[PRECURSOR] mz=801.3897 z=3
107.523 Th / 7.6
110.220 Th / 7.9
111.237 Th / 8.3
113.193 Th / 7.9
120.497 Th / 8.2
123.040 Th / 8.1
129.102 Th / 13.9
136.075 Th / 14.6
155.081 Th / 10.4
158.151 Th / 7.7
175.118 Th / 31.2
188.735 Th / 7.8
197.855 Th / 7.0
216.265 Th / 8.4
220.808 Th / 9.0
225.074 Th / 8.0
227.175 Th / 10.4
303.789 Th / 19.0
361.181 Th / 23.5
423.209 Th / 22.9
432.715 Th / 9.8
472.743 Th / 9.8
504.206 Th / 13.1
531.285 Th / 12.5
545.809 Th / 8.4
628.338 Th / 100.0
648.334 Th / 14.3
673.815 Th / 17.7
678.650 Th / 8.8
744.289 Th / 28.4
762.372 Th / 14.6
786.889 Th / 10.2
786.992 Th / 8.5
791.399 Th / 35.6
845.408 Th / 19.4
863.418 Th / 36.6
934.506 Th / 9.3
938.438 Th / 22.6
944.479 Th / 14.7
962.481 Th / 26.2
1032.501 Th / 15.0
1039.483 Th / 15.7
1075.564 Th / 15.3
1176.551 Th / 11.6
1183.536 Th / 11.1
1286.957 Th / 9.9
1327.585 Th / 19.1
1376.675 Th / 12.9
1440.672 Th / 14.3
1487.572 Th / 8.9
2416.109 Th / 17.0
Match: KD(cam)LYANTVLSGGSTM(ox)YPGIADR (prob. 40%) / K(cam)DLYANTVLSGGSTM(ox)YPGIADR (prob. 30%)
Same sequence; the site is what is uncertain.
Explained peaks, assuming the first:
107.523 Th / 7.6 unassigned
110.220 Th / 7.9 unassigned
111.237 Th / 8.3 unassigned
113.193 Th / 7.9 unassigned
120.497 Th / 8.2 unassigned
123.040 Th / 8.1 unassigned
129.102 Th / 13.9 unassigned
136.075 Th / 14.6 imm(Y)
155.081 Th / 10.4 int PG
158.151 Th / 7.7 unassigned
175.118 Th / 31.2 y1
188.735 Th / 7.8 unassigned
197.855 Th / 7.0 unassigned
216.265 Th / 8.4 unassigned
220.808 Th / 9.0 unassigned
225.074 Th / 8.0 unassigned
227.175 Th / 10.4 unassigned
303.789 Th / 19.0 unassigned
361.181 Th / 23.5 y3
423.209 Th / 22.9 b7-18^2
432.715 Th / 9.8 unassigned
472.743 Th / 9.8 b8-18^2
504.206 Th / 13.1 unassigned
531.285 Th / 12.5 y5
545.809 Th / 8.4 unassigned
628.338 Th / 100.0 y6
648.334 Th / 14.3 b5
673.815 Th / 17.7 unassigned
678.650 Th / 8.8 unassigned
744.289 Th / 28.4 unassigned
762.372 Th / 14.6 b6
786.889 Th / 10.2 unassigned
786.992 Th / 8.5 unassigned
791.399 Th / 35.6 y7
845.408 Th / 19.4 b7-18
863.418 Th / 36.6 b7
934.506 Th / 9.3 unassigned
938.438 Th / 22.6 y8
944.479 Th / 14.7 b8-18
962.481 Th / 26.2 b8
1032.501 Th / 15.0 unassigned
1039.483 Th / 15.7 y9
1075.564 Th / 15.3 b9
1176.551 Th / 11.6 y12-64
1183.536 Th / 11.1 y11
1286.957 Th / 9.9 unassigned
1327.585 Th / 19.1 y13
1376.675 Th / 12.9 y14-64
1440.672 Th / 14.3 y14
1487.572 Th / 8.9 unassigned
2416.109 Th / 17.0 unassigned

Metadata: The origin of the sample is Actinia fragacea. The digestion used trypsin. MS instrument: Q Exactive HF | fragmentation: HCD.